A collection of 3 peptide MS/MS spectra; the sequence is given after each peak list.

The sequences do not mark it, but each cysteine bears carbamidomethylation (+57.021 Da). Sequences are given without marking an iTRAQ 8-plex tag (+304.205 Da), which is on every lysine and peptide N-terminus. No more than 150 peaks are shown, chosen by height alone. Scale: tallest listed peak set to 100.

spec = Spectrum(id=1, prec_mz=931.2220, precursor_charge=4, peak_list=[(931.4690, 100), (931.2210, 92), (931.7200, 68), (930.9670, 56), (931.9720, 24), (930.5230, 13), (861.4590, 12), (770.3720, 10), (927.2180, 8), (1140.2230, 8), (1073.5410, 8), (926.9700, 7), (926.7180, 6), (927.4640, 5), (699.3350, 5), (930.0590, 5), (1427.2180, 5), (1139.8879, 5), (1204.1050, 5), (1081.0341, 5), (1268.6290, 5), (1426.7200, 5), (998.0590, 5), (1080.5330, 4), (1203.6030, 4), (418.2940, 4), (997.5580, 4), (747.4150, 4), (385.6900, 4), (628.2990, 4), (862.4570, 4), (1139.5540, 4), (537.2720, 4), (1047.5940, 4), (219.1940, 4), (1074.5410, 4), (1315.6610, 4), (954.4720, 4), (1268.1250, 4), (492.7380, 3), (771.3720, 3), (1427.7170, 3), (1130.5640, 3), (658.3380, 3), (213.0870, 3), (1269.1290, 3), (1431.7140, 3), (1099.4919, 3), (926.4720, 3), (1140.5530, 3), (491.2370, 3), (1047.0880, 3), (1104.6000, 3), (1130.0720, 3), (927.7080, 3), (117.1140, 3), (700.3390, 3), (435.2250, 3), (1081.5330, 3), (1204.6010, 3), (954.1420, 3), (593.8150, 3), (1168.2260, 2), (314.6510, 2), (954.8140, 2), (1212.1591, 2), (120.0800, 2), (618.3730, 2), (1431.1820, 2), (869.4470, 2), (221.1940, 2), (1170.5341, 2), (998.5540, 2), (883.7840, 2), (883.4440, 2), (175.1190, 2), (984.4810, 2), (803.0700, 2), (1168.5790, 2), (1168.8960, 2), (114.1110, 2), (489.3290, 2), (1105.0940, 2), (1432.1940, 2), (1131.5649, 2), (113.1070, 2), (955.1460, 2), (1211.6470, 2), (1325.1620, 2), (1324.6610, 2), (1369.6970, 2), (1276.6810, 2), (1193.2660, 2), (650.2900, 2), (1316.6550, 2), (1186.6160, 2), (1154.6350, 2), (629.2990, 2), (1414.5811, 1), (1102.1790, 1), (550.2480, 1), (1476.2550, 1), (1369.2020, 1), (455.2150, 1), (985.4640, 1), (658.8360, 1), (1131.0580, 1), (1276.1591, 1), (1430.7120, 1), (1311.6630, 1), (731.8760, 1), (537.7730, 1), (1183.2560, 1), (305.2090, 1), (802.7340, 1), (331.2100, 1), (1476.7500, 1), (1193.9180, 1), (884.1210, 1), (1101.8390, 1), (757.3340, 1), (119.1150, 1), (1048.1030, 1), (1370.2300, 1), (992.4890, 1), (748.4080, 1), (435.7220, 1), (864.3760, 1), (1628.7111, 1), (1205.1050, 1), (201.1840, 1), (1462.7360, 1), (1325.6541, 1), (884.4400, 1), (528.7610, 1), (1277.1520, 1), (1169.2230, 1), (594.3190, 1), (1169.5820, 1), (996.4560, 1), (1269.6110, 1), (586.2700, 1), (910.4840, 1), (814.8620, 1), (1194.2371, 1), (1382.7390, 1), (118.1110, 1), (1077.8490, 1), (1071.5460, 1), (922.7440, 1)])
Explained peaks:
m/z 175.1190: y1 +R
m/z 331.2100: y3 +GV
m/z 491.2370: y4 +C
m/z 628.2990: y5 +H
m/z 314.6510: y5²⁺
m/z 699.3350: y6 +A
m/z 770.3720: y7 +A
m/z 385.6900: y7²⁺
m/z 869.4470: y8 +V
m/z 435.2250: y8²⁺
m/z 984.4810: y9 +D
m/z 492.7380: y9²⁺
m/z 1099.4919: y10 +D
m/z 550.2480: y10²⁺
m/z 1170.5341: y11 +A
m/z 650.2900: y12²⁺ +E
m/z 1414.5811: y13 +D
m/z 757.3340: y14²⁺ +V
m/z 1628.7111: y15 +D
m/z 814.8620: y15²⁺
m/z 864.3760: y16²⁺ +V
m/z 1080.5330: y17²⁺ +K
m/z 1130.0720: y18²⁺ +V
m/z 1203.6030: y19²⁺ +F
m/z 802.7340: y19³⁺
m/z 1268.1250: y20²⁺ +E
m/z 1324.6610: y21²⁺ +I
m/z 883.4440: y21³⁺
m/z 1430.7120: y23²⁺ +PD
m/z 954.1420: y23³⁺
m/z 418.2940: b1 +L
m/z 489.3290: b2 +A
m/z 618.3730: b3 +E
m/z 747.4150: b4 +E
m/z 861.4590: b5 +N
m/z 1073.5410: b7 +PD
m/z 1186.6160: b8 +I
m/z 1315.6610: b9 +E
m/z 1462.7360: b10 +F
m/z 997.5580: b12²⁺ +VK
m/z 1047.0880: b13²⁺ +V
m/z 1104.6000: b14²⁺ +D
m/z 1211.6470: b16²⁺ +VD
m/z 1276.1591: b17²⁺ +E
m/z 1369.2020: b19²⁺ +AD
m/z 1426.7200: b20²⁺ +D
m/z 1476.2550: b21²⁺ +V
m/z 1071.5460: y17-H2O²⁺
m/z 926.4720: prec-H2O⁴⁺
m/z 926.7180: prec-NH3⁴⁺
m/z 930.9670: prec⁴⁺
m/z 213.0870: PD internal
m/z 455.2150: PDIE internal
m/z 113.1070: reporter
m/z 114.1110: reporter
m/z 117.1140: reporter
m/z 118.1110: reporter
m/z 119.1150: reporter
m/z 629.2990: y5 isotope
m/z 700.3390: y6 isotope
m/z 771.3720: y7 isotope
m/z 803.0700: y19³⁺ isotope
m/z 862.4570: b5 isotope
m/z 883.7840: y21³⁺ isotope
m/z 884.1210: y21³⁺ 2nd isotope
m/z 926.9700: prec-NH3⁴⁺ isotope
m/z 927.2180: prec-NH3⁴⁺ 2nd isotope
m/z 927.4640: prec-NH3⁴⁺ 3rd isotope
m/z 931.2210: prec⁴⁺ isotope
m/z 931.4690: prec⁴⁺ 2nd isotope
m/z 931.7200: prec⁴⁺ 3rd isotope
m/z 954.4720: y23³⁺ isotope
m/z 954.8140: y23³⁺ 2nd isotope
m/z 955.1460: y23³⁺ 3rd isotope
m/z 998.0590: b12²⁺ isotope
m/z 998.5540: b12²⁺ 2nd isotope
m/z 1047.5940: b13²⁺ isotope
m/z 1048.1030: b13²⁺ 2nd isotope
m/z 1074.5410: b7 isotope
m/z 1081.0341: y17²⁺ isotope
m/z 1081.5330: y17²⁺ 2nd isotope
m/z 1105.0940: b14²⁺ isotope
m/z 1130.5640: y18²⁺ isotope
m/z 1131.0580: y18²⁺ 2nd isotope
m/z 1131.5649: y18²⁺ 3rd isotope
m/z 1204.1050: y19²⁺ isotope
m/z 1204.6010: y19²⁺ 2nd isotope
m/z 1205.1050: y19²⁺ 3rd isotope
m/z 1212.1591: b16²⁺ isotope
m/z 1268.6290: y20²⁺ isotope
m/z 1269.1290: y20²⁺ 2nd isotope
m/z 1316.6550: b9 isotope
m/z 1325.1620: y21²⁺ isotope
m/z 1325.6541: y21²⁺ 2nd isotope
m/z 1369.6970: b19²⁺ isotope
m/z 1427.2180: b20²⁺ isotope
m/z 1427.7170: b20²⁺ 2nd isotope
m/z 1476.7500: b21²⁺ isotope
Best candidate: LAEENPDIEFVKVDVDEADDVAAHCGVR isolated at M+1 (prob. 99%)
Cleavages seen: 25 of 27
From protein: Thioredoxin (Trx-h1, B7G0C9)
Protein positions: 45-72

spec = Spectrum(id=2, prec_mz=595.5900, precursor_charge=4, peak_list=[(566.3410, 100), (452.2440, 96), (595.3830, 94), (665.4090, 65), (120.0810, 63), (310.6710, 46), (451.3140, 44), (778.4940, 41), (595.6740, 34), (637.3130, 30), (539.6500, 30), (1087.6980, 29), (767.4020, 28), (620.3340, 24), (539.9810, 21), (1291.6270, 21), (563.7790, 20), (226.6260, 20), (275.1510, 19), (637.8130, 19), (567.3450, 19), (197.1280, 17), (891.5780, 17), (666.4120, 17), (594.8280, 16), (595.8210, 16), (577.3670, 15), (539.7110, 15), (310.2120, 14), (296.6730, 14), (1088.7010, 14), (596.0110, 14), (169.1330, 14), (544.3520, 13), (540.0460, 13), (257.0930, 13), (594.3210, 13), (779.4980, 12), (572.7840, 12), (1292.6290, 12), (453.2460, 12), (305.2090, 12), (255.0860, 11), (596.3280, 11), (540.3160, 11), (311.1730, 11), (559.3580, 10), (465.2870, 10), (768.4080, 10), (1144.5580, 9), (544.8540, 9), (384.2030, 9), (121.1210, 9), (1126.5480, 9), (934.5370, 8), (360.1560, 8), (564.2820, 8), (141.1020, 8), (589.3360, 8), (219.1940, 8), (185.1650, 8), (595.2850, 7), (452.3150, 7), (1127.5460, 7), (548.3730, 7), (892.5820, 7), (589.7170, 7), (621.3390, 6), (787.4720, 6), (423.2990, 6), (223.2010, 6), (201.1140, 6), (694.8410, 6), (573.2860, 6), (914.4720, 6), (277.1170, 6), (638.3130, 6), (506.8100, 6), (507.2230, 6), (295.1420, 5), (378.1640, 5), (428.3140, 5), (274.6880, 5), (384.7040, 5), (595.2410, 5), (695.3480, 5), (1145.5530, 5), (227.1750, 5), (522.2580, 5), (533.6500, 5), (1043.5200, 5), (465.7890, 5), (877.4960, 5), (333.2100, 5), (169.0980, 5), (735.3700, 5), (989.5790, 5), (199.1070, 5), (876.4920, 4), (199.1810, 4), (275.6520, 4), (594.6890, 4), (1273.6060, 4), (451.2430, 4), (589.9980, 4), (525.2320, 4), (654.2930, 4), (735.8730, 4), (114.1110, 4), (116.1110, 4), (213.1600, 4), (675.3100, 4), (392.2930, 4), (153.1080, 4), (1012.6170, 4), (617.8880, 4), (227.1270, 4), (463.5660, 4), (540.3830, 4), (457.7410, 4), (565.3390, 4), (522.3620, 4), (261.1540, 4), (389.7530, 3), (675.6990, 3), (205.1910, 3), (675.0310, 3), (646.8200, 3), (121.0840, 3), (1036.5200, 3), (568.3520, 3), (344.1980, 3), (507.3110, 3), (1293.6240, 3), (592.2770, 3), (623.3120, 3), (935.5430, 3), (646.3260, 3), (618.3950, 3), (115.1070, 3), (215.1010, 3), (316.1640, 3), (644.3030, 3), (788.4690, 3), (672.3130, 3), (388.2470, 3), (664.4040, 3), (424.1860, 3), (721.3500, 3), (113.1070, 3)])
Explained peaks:
m/z 451.3140: y1 +K
m/z 566.3410: y2 +D
m/z 665.4090: y3 +V
m/z 333.2100: y3²⁺
m/z 778.4940: y4 +L
m/z 389.7530: y4²⁺
m/z 891.5780: y5 +I
m/z 1087.6980: y7 +PV
m/z 544.3520: y7²⁺
m/z 617.8880: y8²⁺ +F
m/z 452.2440: b1 +M[+15.9949]
m/z 620.3340: b3 +PA
m/z 767.4020: b4 +F
m/z 914.4720: b5 +F
m/z 1043.5200: b6 +E
m/z 1144.5580: b7 +T
m/z 1291.6270: b8 +F
m/z 1126.5480: b7-H2O
m/z 1273.6060: b8-H2O
m/z 141.1020: PA-CO internal
m/z 169.0980: PA internal
m/z 169.1330: PV-CO internal
m/z 185.1650: VI-CO internal
m/z 197.1280: PV internal
m/z 199.1810: IL-CO internal
m/z 213.1600: VI internal
m/z 215.1010: VD internal
m/z 227.1750: IL internal
m/z 277.1170: FE internal
m/z 295.1420: FF internal
m/z 310.2120: PVI internal
m/z 316.1640: PAF internal
m/z 344.1980: FPV internal
m/z 360.1560: FET-H2O internal
m/z 378.1640: FET internal
m/z 424.1860: FFE internal
m/z 522.3620: PVILV internal
m/z 525.2320: FFET internal
m/z 592.2770: PAFFE internal
m/z 305.2090: tag ion
m/z 113.1070: reporter
m/z 114.1110: reporter
m/z 115.1070: reporter
m/z 116.1110: reporter
m/z 121.1210: reporter
m/z 452.3150: y1 isotope
m/z 453.2460: b1 isotope
m/z 544.8540: y7²⁺ isotope
m/z 567.3450: y2 isotope
m/z 568.3520: y2 2nd isotope
m/z 618.3950: y8²⁺ isotope
m/z 621.3390: b3 isotope
m/z 666.4120: y3 isotope
m/z 768.4080: b4 isotope
m/z 779.4980: y4 isotope
m/z 892.5820: y5 isotope
m/z 1088.7010: y7 isotope
m/z 1127.5460: b7-H2O isotope
m/z 1145.5530: b7 isotope
m/z 1292.6290: b8 isotope
m/z 1293.6240: b8 2nd isotope
Best candidate: M[+15.9949]PAFFETFPVILVDK isolated at M+1 (prob. 99%)
Cleavages seen: 12 of 14
From protein: Photosystem II CP47 reaction center protein (psbB, A0A6B9XNA4)
Protein positions: 359-373

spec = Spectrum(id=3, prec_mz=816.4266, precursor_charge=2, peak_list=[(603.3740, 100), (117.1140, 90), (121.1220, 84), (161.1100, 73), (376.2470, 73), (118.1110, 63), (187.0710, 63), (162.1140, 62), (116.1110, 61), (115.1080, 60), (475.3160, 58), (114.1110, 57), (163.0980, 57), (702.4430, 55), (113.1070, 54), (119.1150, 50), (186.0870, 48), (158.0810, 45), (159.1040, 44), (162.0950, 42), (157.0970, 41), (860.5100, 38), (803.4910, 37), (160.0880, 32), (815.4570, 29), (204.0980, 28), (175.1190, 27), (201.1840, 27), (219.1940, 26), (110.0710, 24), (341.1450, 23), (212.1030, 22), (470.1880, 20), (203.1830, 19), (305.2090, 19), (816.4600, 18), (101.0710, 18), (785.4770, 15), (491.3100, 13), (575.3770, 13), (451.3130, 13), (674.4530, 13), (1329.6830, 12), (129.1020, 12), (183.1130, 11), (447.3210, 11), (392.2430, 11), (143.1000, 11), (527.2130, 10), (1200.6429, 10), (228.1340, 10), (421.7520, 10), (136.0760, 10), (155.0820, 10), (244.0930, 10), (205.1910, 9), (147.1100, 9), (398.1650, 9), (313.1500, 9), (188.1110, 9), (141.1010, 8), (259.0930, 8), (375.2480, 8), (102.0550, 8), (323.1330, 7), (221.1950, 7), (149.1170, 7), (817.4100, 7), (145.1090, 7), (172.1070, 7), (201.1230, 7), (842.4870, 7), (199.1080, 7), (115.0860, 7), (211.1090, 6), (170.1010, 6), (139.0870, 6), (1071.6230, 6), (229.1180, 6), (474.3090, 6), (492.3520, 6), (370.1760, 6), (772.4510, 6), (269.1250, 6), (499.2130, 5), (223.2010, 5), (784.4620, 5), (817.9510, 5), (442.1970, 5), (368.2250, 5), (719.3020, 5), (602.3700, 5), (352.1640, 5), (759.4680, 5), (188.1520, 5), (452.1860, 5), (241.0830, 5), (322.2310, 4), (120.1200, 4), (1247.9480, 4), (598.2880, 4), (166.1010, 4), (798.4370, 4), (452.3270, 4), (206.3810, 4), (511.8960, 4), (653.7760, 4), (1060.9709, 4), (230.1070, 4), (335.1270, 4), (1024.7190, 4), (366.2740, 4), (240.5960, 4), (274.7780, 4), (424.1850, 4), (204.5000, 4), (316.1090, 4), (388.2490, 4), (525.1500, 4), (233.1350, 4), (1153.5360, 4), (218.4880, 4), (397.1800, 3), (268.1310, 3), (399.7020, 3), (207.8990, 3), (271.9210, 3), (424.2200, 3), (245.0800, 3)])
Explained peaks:
m/z 204.0980: y2 +QG
m/z 376.2470: b1 +A
m/z 475.3160: b2 +V
m/z 603.3740: b3 +Q
m/z 702.4430: b4 +V
m/z 803.4910: b5 +T
m/z 860.5100: b6 +G
m/z 1200.6429: b10
m/z 1329.6830: b11 +E
m/z 186.0870: y2-H2O
m/z 187.0710: y2-NH3
m/z 785.4770: b5-H2O
m/z 842.4870: b6-H2O
m/z 447.3210: a2
m/z 575.3770: a3
m/z 212.1030: GPG internal
m/z 244.0930: GGE internal
m/z 269.1250: GPGG internal
m/z 313.1500: TGPG internal
m/z 341.1450: PGGE internal
m/z 470.1880: PGGEE internal
m/z 101.0710: imm. Q
m/z 102.0550: imm. E
m/z 305.2090: tag ion
m/z 113.1070: reporter
m/z 114.1110: reporter
m/z 115.1080: reporter
m/z 116.1110: reporter
m/z 117.1140: reporter
m/z 118.1110: reporter
m/z 119.1150: reporter
m/z 120.1200: reporter
m/z 121.1220: reporter
Best candidate: AVQVTGPGGEEVQG (prob. 99%)
Cleavages seen: 9 of 13
From protein: CSD domain-containing protein (PTTT1_LOCUS41970, A0A8J9X8C8)
Protein positions: 66-79
Peptide ends: one end was not made by the enzyme

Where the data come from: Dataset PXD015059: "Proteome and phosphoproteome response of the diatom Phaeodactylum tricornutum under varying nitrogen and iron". The sample derives from Phaeodactylum tricornutum. Enzymatic digestion was performed using trypsin. The measurements were made on LTQ Orbitrap Velos.